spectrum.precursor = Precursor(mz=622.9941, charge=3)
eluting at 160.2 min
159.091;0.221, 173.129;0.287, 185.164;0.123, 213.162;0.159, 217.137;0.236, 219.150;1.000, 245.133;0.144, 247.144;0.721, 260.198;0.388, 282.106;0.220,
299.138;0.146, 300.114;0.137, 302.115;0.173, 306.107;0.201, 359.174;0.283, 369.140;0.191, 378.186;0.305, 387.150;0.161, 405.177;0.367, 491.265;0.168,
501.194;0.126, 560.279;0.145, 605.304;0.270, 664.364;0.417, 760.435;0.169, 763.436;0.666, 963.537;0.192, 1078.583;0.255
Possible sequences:
* FVMLNPSDSIVDW[Trp->Kynurenin]VLK (prob. 0.85)
Modified residues: oxidation to kynurenine on W13; Elemental formula: C86H135N19O25S; Calculated mass: 1865.9597 Da; Precursor mass error: +0.4 ppm; Matched intensity: 78%; Cleavages seen: 9 of 15; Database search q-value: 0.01; Protein's organism: Cupriavidus metallidurans; Order not fixed by the main ion series: F1-V2, P6-S7, S9-I10, D12-V14, L15-K16
Peak assignments:
260.20: y2+
664.36: y5+
763.44: y6+
963.54: y8+
1078.58: y9+
247.14: b2+
378.19: b3+
491.27: b4+
605.30: b5+
219.15: a2+
217.14: internal ML-CO
245.13: internal ML
299.14: internal NPS
306.11: internal DW[Trp->Kynurenin]
359.17: internal MLN
387.15: internal PSDS
405.18: internal VDW[Trp->Kynurenin]
159.09: immonium W

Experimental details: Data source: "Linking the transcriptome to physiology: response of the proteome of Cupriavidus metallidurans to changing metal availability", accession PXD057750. This one is from Cupriavidus metallidurans CH34. Conditions of this sample: medium: Tris-buffered mineral salt medium with sodium gluconate. Digested with trypsin. Tandem mass spectra were obtained on Orbitrap Exploris 480 by means of HCD fragmentation.